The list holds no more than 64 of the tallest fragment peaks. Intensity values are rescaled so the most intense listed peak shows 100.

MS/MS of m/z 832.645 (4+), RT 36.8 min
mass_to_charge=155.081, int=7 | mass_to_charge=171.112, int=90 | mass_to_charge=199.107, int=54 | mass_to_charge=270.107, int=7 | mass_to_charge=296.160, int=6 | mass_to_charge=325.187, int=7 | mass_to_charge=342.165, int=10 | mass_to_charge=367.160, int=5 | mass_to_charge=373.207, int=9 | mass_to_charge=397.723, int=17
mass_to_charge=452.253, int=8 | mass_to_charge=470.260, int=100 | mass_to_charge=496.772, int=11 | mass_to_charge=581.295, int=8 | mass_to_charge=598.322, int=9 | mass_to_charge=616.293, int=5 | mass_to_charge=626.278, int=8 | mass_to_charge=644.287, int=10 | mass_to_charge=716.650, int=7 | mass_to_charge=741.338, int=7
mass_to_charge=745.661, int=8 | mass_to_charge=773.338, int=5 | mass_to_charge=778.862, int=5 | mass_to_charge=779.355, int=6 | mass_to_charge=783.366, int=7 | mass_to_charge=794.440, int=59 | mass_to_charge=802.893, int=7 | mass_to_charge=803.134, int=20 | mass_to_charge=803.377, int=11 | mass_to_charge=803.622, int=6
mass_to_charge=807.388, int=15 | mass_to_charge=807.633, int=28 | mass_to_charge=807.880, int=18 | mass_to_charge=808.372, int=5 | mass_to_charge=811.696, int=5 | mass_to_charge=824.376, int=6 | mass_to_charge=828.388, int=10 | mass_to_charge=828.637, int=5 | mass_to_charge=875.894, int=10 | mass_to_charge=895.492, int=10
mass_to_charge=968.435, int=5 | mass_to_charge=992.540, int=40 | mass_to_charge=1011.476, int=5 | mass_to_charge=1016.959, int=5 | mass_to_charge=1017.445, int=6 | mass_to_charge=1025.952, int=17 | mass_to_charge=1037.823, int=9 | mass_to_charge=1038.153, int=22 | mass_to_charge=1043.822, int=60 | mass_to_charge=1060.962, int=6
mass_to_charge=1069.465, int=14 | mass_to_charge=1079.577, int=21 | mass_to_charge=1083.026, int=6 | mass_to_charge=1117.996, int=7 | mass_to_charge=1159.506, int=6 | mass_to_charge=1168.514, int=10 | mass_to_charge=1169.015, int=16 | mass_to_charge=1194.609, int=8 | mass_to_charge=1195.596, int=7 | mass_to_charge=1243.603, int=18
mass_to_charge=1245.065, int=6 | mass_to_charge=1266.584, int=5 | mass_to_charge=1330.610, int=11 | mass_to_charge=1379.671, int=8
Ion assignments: 373.21: y3+ +PEK | 470.26: y4+ +P | 598.32: y5+ +Q | 794.44: y7+ +PV | 397.72: y7++ | 895.49: y8+ +T | 992.54: y9+ +P | 496.77: y9++ | 1079.58: y10+ +S | 1194.61: y11+ +D | 1379.67: y13+ +GQ | 1083.03: y20++ | 1243.60: y23++ +PSH | 1011.48: y29+++ | 1043.82: y30+++ +P | 807.39: y31++++ +P | 199.11: b2+ +TP | 296.16: b3+ +P | 1168.51: b23++ | 779.36: b23+++ | 811.70: b24+++ +P | 452.25: y4-H2O+ | 581.30: y5-NH3+ | 803.38: y15-H2O++ | 824.38: b9-H2O+ | 1159.51: b23-H2O++ | 171.11: a2+ | 828.39: precursor-NH3++++ | 155.08: PG internal | 270.11: PGD internal | 325.19: PVQ internal | 367.16: PPGD internal | 807.63: y31++++ iso1 | 807.88: y31++++ iso2 | 828.64: precursor-NH3++++ iso1 | 1169.02: b23++ iso1
Proposed peptides:
* TPPGDSSSLPSHNGLEKEDGQDSPTPVQPPEK	high
Modifications: none
Share of listed intensity explained: 75%
Backbone bonds with an ion: 14 of 31
Source protein: Beta-taxilin (TXLNB, Q8N3L3)
Position in protein: 16-47
Precursor neutral mass: 3326.551 Da
Order not shown by the fragments: G4-L9, P10-H12, N13-D19, G20-Q21, P26-V27, P30-K32

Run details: Organism: Homo sapiens. Which fragmentation method? HCD.